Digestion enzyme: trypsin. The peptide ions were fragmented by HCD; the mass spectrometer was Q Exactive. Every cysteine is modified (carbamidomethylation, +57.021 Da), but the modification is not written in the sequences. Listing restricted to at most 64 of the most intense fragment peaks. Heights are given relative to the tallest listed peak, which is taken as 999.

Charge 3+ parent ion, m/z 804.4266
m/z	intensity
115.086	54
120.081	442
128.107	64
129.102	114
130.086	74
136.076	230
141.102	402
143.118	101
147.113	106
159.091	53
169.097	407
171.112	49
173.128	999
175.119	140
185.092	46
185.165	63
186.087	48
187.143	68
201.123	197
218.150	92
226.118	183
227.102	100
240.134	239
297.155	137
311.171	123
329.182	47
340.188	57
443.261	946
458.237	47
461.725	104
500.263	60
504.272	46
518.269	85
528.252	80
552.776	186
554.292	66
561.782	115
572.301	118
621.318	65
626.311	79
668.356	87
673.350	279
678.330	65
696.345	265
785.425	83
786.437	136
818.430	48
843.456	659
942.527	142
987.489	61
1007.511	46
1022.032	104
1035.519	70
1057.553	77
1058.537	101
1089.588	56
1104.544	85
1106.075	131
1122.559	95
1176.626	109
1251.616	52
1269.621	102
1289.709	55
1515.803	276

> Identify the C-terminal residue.
Lysine, K.

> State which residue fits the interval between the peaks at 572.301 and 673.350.
The gap is 101.049, which matches threonine (T), residue mass 101.048.

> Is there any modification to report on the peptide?
Negative.

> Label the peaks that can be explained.
147.11 y1 +K, 218.15 y2 +A, 443.26 y4 +PQ, 572.30 y5 +E, 673.35 y6 +T, 786.44 y7 +L, 843.46 y8 +G, 942.53 y9 +V, 1089.59 y10 +F, 1176.63 y11 +S, 1289.71 y12 +I, 1515.80 y14 +PE, 1022.03 y19++, 1057.55 y20++ +A, 1106.08 y21++ +P, 201.12 b2 +SI, 1122.56 b11, 561.78 b11++, 129.10 y1-H2O, 130.09 y1-NH3, 329.18 y3-NH3, 554.29 y5-H2O, 1104.54 b11-H2O, 552.78 b11-H2O++, 173.13 a2, 141.10 int(PA-CO), 143.12 int(GL-CO), 169.10 int(PA), 171.11 int(GL), 226.12 int(PQ), 227.10 int(PE), 240.13 int(PAA), 297.16 int(PQA), 311.17 int(PAAA), 340.19 int(PEI), 458.24 int(PAAAF), 120.08 Imm-F

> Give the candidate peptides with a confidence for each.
{"SIPAAAFTHPEISFVGLTEPQAK": "99%"}